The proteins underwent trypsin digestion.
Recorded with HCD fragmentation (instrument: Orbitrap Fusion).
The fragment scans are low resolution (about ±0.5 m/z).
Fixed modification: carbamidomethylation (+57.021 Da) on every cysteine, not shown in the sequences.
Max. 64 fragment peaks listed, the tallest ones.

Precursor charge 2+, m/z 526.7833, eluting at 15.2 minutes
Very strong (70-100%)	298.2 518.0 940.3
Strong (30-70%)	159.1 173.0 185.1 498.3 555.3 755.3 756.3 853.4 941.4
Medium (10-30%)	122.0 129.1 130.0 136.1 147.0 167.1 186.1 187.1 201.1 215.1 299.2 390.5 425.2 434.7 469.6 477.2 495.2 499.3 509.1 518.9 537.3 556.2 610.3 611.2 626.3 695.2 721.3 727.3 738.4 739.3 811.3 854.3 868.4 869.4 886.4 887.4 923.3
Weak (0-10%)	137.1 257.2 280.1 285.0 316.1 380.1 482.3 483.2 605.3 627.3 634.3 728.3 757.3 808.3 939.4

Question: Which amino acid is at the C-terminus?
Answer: Arginine (R).

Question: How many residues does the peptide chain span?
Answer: The peptide is 9 residues long.

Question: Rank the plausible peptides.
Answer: {"R(+10.01)SVSDAELR(+10.01)": "very strong, 99%"}

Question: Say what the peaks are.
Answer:
167.1 → y1-H2O
185.1 → y1
280.1 → y2-H2O
298.2 → y2
498.3 → y4
499.3 → y4 M+1
518.0 → p-H2O²⁺
537.3 → b5-H2O
555.3 → b5
556.2 → b5 M+1
626.3 → b6
727.3 → a7
755.3 → b7
868.4 → b8
886.4 → y8

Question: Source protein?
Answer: Cell division control protein 48 (CDC48, P25694), residues 767 to 775.

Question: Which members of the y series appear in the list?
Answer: y1, y2, y4 and y8.